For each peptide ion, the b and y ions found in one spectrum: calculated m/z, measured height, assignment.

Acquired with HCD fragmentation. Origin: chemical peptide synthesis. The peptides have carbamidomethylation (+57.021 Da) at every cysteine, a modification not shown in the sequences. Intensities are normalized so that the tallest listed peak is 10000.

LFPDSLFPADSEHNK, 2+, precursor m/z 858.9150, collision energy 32
	897.406=10000 [y8]
	1044.474=3501 [y9]
	261.160=2100 [b2]
	729.316=2000 [y6]
	560.271=1500 [b5]
	614.289=1400 [y5]
	673.356=1400 [b6]
	728.839=1300 [y13++]
	1244.591=1100 [y11]
	398.215=1000 [y3]
	1157.559=600 [y10]
	449.207=500 [y8++]
	1359.618=500 [y12]
	147.113=300 [y1]

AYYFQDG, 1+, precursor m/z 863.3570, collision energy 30
	235.108=10000 [b2]
	398.171=9600 [b3]
	319.125=3401 [y3]
	466.193=1300 [y4]
	545.239=800 [b4]
	629.257=400 [y5]
	191.066=200 [y2]

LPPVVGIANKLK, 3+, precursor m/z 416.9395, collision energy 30
	573.372=10000 [y5]
	563.355=6602 [b6]
	502.335=4399 [y4]
	743.477=3601 [y7]
	842.546=2900 [y8]
	407.265=2700 [b4]
	260.197=2500 [y2]
	211.144=2200 [b2]
	568.364=2000 [y11++]
	147.113=1200 [y1]
	308.197=1000 [b3]
	686.456=1000 [y6]
	519.837=900 [y10++]
	676.439=900 [b7]
	287.190=700 [y5++]
	506.334=600 [b5]
	941.614=500 [y9]
	343.732=200 [y6++]
	251.671=100 [y4++]
	747.476=100 [b8]

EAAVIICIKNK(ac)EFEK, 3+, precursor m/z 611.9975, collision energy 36
	619.316=10000 [y9++]
	675.858=9702 [y10++]
	964.510=9502 [y7]
	836.415=8301 [y6]
	1237.625=7202 [y9]
	1077.594=6201 [y8]
	732.400=5298 [y11++]
	201.087=4500 [b2]
	147.113=3701 [y1]
	423.224=2600 [y3]
	722.372=2500 [y5]
	272.124=2200 [b3]
	1350.709=2100 [y10]
	276.155=2000 [y2]
	482.759=1600 [y7++]
	552.266=1600 [y4]
	781.934=1100 [y12++]
	539.301=1000 [y8++]
	817.453=400 [y13++]
	844.440=300 [b14++]

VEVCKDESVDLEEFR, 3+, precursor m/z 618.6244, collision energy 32
	808.384=10000 [y6]
	229.118=8501 [b2]
	580.273=6699 [y4]
	693.357=5601 [y5]
	322.187=3601 [y2]
	451.230=3201 [y3]
	763.843=2800 [y12++]
	813.377=2600 [y13++]
	1238.554=2000 [y10]
	683.828=1899 [y11++]
	947.414=1700 [b8]
	994.484=1500 [y8]
	907.452=1400 [y7]
	175.119=1200 [y1]
	877.899=1200 [y14++]
	1123.527=1100 [y9]
	1161.509=900 [b10]
	328.187=800 [b3]
	1366.649=800 [y11]
	860.382=700 [b7]
	562.267=600 [y9++]
	731.339=500 [b6]
	347.182=400 [y5++]
	474.211=400 [b8++]
	488.217=400 [b4]
	1046.482=300 [b9]
	430.695=200 [b7++]
	616.312=200 [b5]
	226.119=100 [y3++]

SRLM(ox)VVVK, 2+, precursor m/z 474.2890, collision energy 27
	702.397=10000 [b6]
	147.113=8999 [y1]
	801.465=8301 [b7]
	603.328=6401 [b5]
	246.181=6099 [y2]
	351.702=2900 [b6++]
	302.168=1899 [b5++]
	504.260=1801 [b4]
	401.236=800 [b7++]
	252.634=700 [b4++]
	345.250=700 [y3]
	704.438=600 [y6]
	244.140=300 [b2]
	444.318=300 [y4]
	357.224=200 [b3]
	591.353=200 [y5]